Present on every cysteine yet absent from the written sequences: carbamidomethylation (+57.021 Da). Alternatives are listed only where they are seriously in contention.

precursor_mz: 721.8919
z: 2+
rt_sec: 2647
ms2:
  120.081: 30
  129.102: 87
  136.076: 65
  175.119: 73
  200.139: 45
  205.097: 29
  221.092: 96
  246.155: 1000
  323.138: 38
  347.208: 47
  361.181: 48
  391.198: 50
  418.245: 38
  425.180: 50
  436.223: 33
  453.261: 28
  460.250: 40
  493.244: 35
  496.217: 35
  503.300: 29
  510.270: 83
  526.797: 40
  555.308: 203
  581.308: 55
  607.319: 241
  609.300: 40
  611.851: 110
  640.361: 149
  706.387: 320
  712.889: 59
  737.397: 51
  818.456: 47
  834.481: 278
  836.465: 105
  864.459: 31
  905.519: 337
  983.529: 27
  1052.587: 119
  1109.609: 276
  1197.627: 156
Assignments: 120.081 Imm-F, 136.076 Imm-Y, 175.119 y1, 200.139 int. AK, 205.097 int. GF, 221.092 b2, 246.155 y2, 347.208 int. FAK, 361.181 y3, 391.198 b4, 453.261 y8²⁺, 460.250 y4, 526.797 y9²⁺, 555.308 y10²⁺, 581.308 a6, 607.319 y5, 609.300 b6, 611.851 y11²⁺, 640.361 y12²⁺, 706.387 y6, 712.889 prec-H2O²⁺, 737.397 b7, 818.456 b8-H2O, 834.481 y7, 836.465 b8, 905.519 y8, 983.529 b9, 1052.587 y9, 1109.609 y10, 1197.627 b11
Candidates, best first:
- YGIGFAKVFVDAR (prob. 99%)
PTMs: none
Formula: C69H103N17O17
Theoretical neutral mass: 1441.7718 Da
Precursor mass error: -1.8 ppm
Bond coverage: 12 of 12
Measured neutral mass: 1441.769 Da
Residues the ladder does not order: none

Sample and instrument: Recorded for this sample: run type: standard. Tandem mass spectra were obtained by HCD. The peptides are synthetic standards.